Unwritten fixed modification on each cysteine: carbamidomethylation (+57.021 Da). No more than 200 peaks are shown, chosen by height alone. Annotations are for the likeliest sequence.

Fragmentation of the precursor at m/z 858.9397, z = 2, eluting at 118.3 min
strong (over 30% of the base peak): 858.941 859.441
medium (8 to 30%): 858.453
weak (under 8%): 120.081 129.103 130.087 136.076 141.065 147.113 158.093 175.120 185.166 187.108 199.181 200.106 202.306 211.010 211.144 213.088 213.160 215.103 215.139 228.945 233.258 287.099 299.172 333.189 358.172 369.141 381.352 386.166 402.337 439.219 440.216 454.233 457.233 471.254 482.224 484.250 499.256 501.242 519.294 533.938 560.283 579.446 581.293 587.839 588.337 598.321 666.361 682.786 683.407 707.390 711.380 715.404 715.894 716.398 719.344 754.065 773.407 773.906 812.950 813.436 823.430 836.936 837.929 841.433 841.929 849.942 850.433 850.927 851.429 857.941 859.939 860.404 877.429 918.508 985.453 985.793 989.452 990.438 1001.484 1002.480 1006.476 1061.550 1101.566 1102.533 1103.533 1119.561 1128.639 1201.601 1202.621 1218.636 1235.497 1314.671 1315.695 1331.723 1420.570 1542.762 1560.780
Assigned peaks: 175.120 y1, 333.189 y3, 877.429 y7, 439.219 y7++, 1006.476 y8, 1119.561 y9, 560.283 y9++, 1218.636 y10, 1331.723 y11, 666.361 y11++, 715.894 y12++, 773.407 y13++, 287.099 b3, 386.166 b4, 499.256 b5, 598.321 b6, 1542.762 b14, 158.093 y1-NH3, 989.452 y8-NH3, 1102.533 y9-NH3, 1201.601 y10-NH3, 369.141 b4-NH3, 482.224 b5-NH3, 581.293 b6-NH3, 358.172 a4, 471.254 a5, 849.942 precursor-H2O++, 850.433 precursor-NH3++, 858.941 precursor++, 185.166 int(VL-CO), 187.108 int(DV-CO), 213.160 int(VL), 215.103 int(DV), 716.398 y12++ iso1, 773.906 y13++ iso1, 859.441 precursor++ iso1, 859.939 precursor++ iso2, 1103.533 y9-NH3 iso1
Best hit: GNDVLVIECN[Deamidated]LRASR
Certainty: 0.75
Other candidates: something else (0.25)
Observed mass: 1715.865 Da

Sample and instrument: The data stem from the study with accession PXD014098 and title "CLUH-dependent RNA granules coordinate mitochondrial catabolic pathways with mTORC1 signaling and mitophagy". Sample: Mus musculus. Proteolytic enzyme: trypsin. Instrument: Q Exactive, HCD.